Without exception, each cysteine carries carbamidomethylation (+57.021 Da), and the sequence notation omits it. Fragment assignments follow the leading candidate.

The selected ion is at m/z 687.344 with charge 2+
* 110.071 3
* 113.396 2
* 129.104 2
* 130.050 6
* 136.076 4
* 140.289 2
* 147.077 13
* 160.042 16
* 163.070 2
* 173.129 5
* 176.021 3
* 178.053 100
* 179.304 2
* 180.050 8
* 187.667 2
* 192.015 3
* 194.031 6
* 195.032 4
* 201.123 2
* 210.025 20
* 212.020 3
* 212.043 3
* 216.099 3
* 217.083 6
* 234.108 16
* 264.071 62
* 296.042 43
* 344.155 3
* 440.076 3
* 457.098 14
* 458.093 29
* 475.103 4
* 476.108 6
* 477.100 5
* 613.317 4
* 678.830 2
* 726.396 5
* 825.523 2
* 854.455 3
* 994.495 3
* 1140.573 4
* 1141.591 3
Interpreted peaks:
147.077: y1
234.108: y2
201.123: b2
613.317: b5
726.396: b6
854.455: b7
1140.573: b10
130.050: y1-NH3
216.099: y2-H2O
217.083: y2-NH3
344.155: y3-H2O
994.495: b9-H2O
173.129: a2
678.830: precursor-NH3^2
110.071: immonium H
First choice: SIFQHIQSAQSQ (almost certain, 99%)
Intensity explained: 18%
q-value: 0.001
Protein match: Thyroid hormone receptor-associated protein 3 (THRAP3, Q9Y2W1)
Species: Homo sapiens

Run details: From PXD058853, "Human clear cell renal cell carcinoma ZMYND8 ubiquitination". The sample comes from Homo sapiens. Sample conditions: strain: HEK293T; material: cell lysate immunoprecipitate; genotype: overexpression of tagged ZMYND8, ubiquitin and SPOP. The digestion used trypsin. Which instrument? LTQ Orbitrap Elite. Fragment peaks have been charge-reduced to 1+ wherever their charge could be determined.